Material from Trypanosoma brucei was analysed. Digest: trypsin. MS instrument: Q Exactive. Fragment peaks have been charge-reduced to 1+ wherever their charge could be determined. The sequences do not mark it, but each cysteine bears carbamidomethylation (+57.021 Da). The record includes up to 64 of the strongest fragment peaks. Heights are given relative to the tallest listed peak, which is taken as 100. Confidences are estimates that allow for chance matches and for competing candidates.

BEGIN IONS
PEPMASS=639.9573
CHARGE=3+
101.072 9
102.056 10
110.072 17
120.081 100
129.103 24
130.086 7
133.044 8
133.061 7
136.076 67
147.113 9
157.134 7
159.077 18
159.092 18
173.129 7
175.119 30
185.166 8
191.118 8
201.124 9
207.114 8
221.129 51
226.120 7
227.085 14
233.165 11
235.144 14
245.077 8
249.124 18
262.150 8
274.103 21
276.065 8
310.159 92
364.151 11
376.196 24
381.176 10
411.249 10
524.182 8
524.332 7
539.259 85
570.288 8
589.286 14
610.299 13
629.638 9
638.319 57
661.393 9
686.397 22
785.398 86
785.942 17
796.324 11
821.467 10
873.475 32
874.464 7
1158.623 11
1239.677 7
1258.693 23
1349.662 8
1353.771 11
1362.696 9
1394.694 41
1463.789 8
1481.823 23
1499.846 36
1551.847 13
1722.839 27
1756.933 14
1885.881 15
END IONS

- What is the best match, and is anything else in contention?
  * TFDCPSAK(+226.08)FVYNSR | 0.90

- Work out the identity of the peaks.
  120.081 -> Imm-F, 133.044 -> Imm-C(cam), 136.076 -> Imm-Y, 159.077 -> int(SA), 175.119 -> y1, 221.129 -> a2, 249.124 -> b2, 262.150 -> y2, 276.065 -> int(DC), 364.151 -> b3, 376.196 -> y3, 524.182 -> b4, 539.259 -> y4, 570.288 -> y7^2, 610.299 -> int(PSAK(+226.08)), 785.398 -> y6, 1394.694 -> y10

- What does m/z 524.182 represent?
  m/z 524.182: b4, the first 4 residues (TFDC), charge 1+.

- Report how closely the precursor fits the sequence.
  Computed m/z 639.9589, giving -2.5 ppm error.

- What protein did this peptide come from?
  Uncharacterized protein (Tb09.211.1270, Q38E28), residues 189 to 202.

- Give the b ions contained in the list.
  b2, b3 and b4.